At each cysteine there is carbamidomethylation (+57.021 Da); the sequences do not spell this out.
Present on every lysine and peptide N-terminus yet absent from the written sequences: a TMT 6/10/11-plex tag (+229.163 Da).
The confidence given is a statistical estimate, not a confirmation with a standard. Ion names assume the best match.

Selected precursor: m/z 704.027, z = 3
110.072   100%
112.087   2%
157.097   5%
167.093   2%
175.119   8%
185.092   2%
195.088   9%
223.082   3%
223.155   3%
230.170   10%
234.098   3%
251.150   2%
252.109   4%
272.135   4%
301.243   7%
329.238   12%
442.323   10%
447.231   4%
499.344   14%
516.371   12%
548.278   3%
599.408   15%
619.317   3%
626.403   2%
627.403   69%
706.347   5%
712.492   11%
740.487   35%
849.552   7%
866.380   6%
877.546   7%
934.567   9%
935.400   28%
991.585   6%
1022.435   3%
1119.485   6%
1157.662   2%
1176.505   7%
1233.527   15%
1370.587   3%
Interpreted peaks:
y1	175.119
y4	447.231
y5	548.278
y6	619.317
y7	706.347
y8	866.380
y9	935.400
y10	1022.435
y11	1119.485
y12	1176.505
y13	1233.527
y14	1370.587
b1	329.238
b2	442.323
b3	499.344
b4	627.403
b5	740.487
b6	877.546
b7	934.567
b8	991.585
y2-17	272.135
b10-18	1157.662
a1	301.243
a4	599.408
a5	712.492
a6	849.552
internal PS-28	157.097
internal HG-28	167.093
internal PS	185.092
internal HG	195.088
internal LH-28	223.155
internal LH	251.150
internal HGG	252.109
immonium H	110.072
immonium R-17	112.087
tag ion	230.170
Possible identities:
  VLGQLHGGPSS(-h2o)CSATGTNR 85%
  VLGQLHGGPS(-h2o)SCSATGTNR 5%
Modifications: dehydration on S11 | Monoisotopic mass: 2109.0588 Da | Cleavages seen: 16 of 18 | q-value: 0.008 | Protein: Protease 1 (P15636) | Protein's organism: Achromobacter lyticus | Observed mass: 2109.059 Da

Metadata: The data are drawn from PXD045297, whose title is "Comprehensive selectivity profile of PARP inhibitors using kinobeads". The sample material stems from Homo sapiens. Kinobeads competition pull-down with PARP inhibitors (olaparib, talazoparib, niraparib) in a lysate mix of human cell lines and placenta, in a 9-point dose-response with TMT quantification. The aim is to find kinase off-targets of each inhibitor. Sample details: material: lysate mix of HEK293, K-562, HepG2 cells and placenta; method: kinobeads pull-down, TMT labelled. Protein cleavage by trypsin.